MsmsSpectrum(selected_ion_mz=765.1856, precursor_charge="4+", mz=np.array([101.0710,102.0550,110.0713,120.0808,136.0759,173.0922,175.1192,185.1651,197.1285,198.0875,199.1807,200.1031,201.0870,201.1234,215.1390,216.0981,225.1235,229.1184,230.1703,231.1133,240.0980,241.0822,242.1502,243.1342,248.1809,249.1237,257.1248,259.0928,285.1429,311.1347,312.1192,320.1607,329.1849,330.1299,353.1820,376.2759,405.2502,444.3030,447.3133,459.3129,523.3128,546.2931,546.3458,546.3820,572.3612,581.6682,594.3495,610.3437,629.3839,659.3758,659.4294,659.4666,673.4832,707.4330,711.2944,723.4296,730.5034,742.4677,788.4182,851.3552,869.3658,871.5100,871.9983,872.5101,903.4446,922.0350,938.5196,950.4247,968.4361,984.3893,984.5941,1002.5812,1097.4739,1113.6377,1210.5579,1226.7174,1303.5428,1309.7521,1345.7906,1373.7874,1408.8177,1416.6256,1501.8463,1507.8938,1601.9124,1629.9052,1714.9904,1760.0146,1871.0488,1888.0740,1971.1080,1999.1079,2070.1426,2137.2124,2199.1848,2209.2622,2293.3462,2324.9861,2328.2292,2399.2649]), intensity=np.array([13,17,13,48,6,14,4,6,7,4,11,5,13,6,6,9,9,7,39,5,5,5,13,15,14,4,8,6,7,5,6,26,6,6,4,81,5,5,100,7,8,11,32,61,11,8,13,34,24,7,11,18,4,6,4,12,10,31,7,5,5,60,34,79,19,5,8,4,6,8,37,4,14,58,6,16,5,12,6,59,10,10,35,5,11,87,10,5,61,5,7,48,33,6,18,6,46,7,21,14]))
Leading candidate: [+229.1629]-GMQLEDLK[+229.1629]QQLQQAEEALVAK[+229.1629] [0.99]
Chemical formula: C125[13C]12H232N31[15N]3O41S
Bonds covered: 17 of 20
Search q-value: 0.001
Taxon: Homo sapiens
Neutral mass: 3056.713 Da
Residues whose order the peaks leave open: G1-Q3, L7-K8
Fragment matches:
y2	447.31
b10	1629.91
y1	376.28
b12	1871.05
y3	546.38
b8	1373.79
b13	1999.11
intact tag	230.17
b9	1501.85
b11^2	872.00
b14	2070.14
b16	2328.23
b6	903.44
b15	2199.18
y4	659.47
imm. E	102.06
int. LE	243.13
b17	2399.26
int. AE-CO	173.09
y9^2	594.35
int. QL	242.15
int. AE	201.09
imm. Q	101.07
a10	1601.91
b3	546.29
y5	730.50
int. LE-H2O	225.12
int. QQ	257.12
b5	788.42
a13	1971.11
int. DL	229.12
b4	659.38
int. LE-CO	215.14
int. AEE	330.13
int. EE	259.09
int. AEE-H2O	312.12
int. DL-CO	201.12
a8	1345.79
int. EE-H2O	241.08
int. QA	200.10

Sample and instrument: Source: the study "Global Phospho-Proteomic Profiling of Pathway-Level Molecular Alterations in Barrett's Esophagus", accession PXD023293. The sample analysed here came from Homo sapiens. Experimental condition: material: esophageal biopsy; multiplexed: Barrett's esophagus, paired adjacent normal and non-Barrett's control biopsies. Peptides were generated by digestion with trypsin. The instrument used was Q Exactive HF-X. Fragment peaks have been charge-reduced to 1+ wherever their charge could be determined.